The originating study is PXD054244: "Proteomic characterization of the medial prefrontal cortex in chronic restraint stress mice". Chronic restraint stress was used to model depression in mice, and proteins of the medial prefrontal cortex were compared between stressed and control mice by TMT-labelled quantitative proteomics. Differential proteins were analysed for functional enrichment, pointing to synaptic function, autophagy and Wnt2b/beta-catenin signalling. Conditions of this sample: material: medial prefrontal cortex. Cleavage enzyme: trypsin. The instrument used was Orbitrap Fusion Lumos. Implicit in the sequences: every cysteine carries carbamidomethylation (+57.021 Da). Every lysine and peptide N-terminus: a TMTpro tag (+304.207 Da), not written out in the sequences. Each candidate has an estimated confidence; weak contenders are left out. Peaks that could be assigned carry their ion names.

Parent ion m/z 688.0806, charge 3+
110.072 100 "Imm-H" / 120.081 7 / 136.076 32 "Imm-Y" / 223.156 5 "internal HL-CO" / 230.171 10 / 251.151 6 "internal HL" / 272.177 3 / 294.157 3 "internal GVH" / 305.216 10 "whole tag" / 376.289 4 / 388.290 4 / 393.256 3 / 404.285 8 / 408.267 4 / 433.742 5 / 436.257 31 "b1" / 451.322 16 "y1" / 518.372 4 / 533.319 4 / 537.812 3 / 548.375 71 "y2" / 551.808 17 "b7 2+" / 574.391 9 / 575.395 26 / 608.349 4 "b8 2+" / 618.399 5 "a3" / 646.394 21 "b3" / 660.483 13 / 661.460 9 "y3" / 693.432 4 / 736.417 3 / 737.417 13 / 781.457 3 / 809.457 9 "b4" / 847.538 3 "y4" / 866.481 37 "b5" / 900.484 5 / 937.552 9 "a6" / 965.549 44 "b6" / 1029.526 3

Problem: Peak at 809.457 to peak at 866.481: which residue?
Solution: The spacing comes out at 57.024. That corresponds to glycine (G), residue mass 57.021.

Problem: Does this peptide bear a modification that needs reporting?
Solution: None.

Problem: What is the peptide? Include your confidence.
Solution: MPLYGVHLWLPK [99%]

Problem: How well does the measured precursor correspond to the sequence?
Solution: Compared with the calculated m/z (688.0771), the error amounts to +5.1 ppm.

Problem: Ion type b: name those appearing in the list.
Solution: b1, b3, b4, b5, b6, b7 and b8.